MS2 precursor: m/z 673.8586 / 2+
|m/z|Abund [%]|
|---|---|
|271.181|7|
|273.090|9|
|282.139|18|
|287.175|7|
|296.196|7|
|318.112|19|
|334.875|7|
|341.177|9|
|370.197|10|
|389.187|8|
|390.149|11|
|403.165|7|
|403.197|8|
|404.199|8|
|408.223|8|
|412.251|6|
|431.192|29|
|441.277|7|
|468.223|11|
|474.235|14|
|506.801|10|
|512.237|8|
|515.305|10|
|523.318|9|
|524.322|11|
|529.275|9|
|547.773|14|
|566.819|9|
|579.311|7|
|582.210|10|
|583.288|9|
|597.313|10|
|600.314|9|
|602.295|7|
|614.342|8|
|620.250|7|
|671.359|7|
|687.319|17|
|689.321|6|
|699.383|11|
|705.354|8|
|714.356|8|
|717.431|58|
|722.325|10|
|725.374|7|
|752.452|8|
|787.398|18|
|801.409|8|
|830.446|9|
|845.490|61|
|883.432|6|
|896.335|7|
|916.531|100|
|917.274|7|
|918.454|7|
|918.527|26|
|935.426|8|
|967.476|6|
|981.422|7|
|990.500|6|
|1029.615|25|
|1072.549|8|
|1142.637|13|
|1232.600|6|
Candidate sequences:
1. CDVIAQGIVMAVK - 80%
2. none of these - 20%
Observed mass: 1345.703 Da
Peak annotations: 717.431 = y7; 845.490 = y8; 916.531 = y9; 1029.615 = y10; 515.305 = y10 2+; 318.112 = b3; 431.192 = b4; 687.319 = b7; 506.801 = y10-NH3 2+

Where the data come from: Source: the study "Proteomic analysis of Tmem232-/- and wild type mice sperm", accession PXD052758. This one is from Mus musculus. Recorded for this sample: material: sperm from caudal epididymis; time: 8 weeks old; multiplexed genotypes: Tmem232 knockout and wild type. Digestion: trypsin. MS used: timsTOF Pro. Fragment m/z values are singly charged equivalents where a charge could be assigned, and as recorded otherwise.